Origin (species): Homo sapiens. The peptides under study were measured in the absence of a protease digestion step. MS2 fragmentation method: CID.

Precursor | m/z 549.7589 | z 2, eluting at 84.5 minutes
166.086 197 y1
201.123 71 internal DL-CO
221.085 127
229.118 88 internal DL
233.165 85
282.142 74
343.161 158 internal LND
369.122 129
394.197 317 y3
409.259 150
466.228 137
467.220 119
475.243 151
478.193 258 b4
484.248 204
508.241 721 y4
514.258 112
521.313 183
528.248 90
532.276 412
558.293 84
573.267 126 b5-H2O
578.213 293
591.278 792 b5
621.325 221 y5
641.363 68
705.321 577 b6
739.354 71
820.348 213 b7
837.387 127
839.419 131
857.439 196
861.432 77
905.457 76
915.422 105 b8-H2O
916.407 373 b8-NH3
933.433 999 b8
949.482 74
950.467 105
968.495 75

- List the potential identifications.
  1. SFNELNDLF	99%